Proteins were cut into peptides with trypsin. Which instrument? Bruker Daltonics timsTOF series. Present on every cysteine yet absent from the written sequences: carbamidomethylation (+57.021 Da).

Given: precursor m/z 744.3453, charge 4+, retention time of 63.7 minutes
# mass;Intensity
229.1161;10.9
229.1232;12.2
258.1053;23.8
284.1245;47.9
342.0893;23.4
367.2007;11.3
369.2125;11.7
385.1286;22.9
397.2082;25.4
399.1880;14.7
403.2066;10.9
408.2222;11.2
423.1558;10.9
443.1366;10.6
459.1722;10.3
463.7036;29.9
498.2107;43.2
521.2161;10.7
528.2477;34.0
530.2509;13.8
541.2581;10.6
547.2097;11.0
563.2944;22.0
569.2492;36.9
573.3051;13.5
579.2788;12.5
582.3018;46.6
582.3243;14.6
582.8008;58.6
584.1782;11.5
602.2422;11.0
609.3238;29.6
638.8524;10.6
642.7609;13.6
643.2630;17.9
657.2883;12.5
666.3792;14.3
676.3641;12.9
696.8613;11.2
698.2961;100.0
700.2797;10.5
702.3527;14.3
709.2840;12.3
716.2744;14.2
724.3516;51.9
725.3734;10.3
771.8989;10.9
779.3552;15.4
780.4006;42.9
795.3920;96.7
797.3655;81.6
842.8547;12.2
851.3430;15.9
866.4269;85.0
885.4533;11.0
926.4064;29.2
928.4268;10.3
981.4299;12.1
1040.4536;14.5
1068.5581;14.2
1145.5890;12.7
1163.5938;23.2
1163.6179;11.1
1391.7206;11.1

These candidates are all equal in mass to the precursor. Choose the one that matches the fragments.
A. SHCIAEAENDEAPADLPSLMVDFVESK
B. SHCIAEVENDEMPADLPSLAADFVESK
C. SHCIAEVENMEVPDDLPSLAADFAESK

Candidate B: SHCIAEVENDEMPADLPSLAADFVESK. Count the b and y ions that match: 6 for A, 19 for B and 9 for C.

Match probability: 99%
Fragment ions: 698.2961 b6, 795.3920 y7, 866.4269 y8, 797.3655 b7, 582.8008 y11^2 iso1, 724.3516 y6, 284.1245 internal PAD, 582.3018 y11^2, 498.2107 b4, 780.4006 y15^2, 569.2492 b5, 463.7036 b8^2, 609.3238 y5, 926.4064 b8, 397.2082 internal PADL, 1163.5938 y11, 385.1286 b3, 643.2630 b11^2 iso1, 779.3552 b7-H2O, 399.1880 b7^2, 1040.4536 b9, 642.7609 b11^2, 573.3051 y11-H2O^2, 1145.5890 y11-H2O, 369.2125 internal PSLA, 1391.7206 y13, 771.8989 y15-NH3^2, 541.2581 a5, 638.8524 y12^2